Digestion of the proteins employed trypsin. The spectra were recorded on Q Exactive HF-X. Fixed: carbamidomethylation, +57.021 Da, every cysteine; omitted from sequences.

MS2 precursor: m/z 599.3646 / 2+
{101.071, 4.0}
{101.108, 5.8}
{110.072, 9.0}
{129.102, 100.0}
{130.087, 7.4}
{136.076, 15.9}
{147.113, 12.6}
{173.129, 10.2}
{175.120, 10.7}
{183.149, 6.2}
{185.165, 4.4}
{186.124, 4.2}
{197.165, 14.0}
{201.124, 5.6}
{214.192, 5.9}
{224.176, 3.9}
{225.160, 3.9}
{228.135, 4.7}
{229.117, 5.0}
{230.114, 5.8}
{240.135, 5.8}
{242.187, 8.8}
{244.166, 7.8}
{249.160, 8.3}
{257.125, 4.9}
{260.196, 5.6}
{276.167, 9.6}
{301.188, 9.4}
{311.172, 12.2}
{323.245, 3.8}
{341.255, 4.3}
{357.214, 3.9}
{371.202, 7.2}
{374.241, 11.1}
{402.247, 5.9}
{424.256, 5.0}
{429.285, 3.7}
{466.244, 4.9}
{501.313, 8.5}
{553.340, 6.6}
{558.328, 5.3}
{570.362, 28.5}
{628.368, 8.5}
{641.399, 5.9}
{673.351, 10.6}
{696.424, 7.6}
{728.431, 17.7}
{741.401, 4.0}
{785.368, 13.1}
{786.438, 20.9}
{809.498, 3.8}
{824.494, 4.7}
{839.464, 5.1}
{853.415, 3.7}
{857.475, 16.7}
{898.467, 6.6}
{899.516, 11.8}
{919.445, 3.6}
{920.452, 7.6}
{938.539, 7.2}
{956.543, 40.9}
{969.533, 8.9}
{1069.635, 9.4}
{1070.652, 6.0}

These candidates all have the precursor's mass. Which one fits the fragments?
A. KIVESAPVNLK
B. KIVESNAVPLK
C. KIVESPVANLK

A.

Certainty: confident, 99%
Peaks accounted for:
a1: 101.108
y1-18: 129.102
y1-17: 130.087
y1: 147.113
a2: 214.192
b2-18: 224.176
b2-17: 225.160
b2: 242.187
y2: 260.196
internal PVN: 311.172
b3-18: 323.245
b3: 341.255
y3-17: 357.214
y3: 374.241
internal PVNL: 424.256
y5-17: 553.340
y5: 570.362
b6: 628.368
y6: 641.399
y7: 728.431
b8: 824.494
y8-18: 839.464
y8: 857.475
b9: 938.539
y9: 956.543
y10: 1069.635